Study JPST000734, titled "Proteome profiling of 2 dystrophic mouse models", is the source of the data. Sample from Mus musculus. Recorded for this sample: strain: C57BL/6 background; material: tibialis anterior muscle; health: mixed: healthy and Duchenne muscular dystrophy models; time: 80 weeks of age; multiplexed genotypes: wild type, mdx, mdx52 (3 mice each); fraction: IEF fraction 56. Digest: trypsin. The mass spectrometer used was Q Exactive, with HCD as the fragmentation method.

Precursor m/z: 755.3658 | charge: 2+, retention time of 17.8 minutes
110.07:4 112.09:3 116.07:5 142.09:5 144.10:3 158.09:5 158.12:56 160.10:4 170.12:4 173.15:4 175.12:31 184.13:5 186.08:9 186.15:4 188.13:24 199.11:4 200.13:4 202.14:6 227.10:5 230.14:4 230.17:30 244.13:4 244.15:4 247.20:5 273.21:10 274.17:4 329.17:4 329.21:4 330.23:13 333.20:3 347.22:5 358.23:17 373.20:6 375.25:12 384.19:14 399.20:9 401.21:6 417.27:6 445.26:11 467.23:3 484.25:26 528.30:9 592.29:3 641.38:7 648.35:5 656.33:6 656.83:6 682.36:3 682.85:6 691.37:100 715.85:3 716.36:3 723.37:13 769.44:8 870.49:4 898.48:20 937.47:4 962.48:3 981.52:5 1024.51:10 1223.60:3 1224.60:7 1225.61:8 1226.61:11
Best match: (tmt)-QSM(ox)LQEM(ox)PER (99%)
Modified residues: a TMT 6/10/11-plex tag on the N-terminus, oxidation on M3 and oxidation on M7 | Molecular formula: C58[13C]4H105N16[15N]O22S2 | Calculated monoisotopic mass: 1508.7166 Da | Error: +0.3 ppm | Matched intensity: 36% | Protein: Ubiquinol-cytochrome-c reductase complex assembly factor 3 (Uqcc3, Q8K2T4) | Protein's organism: Mus musculus | Order not shown by the fragments: L4-E6, P8-E9
Assigned peaks:
* 175.12 = y1
* 230.17 = whole tag
* 484.25 = y4-CH4SO
* 898.48 = b6-CH4SO
* 358.23 = b1
* 384.19 = y3-NH3
* 330.23 = a1
* 723.37 = precursor-CH4SO^2
* 445.26 = b2
* 528.30 = b3-CH4SO
* 769.44 = b5-CH4SO
* 641.38 = b4-CH4SO
* 401.21 = y3
* 417.27 = a2
* 158.09 = y1-NH3
* 962.48 = b6
* 592.29 = b3
* 112.09 = immonium R-NH3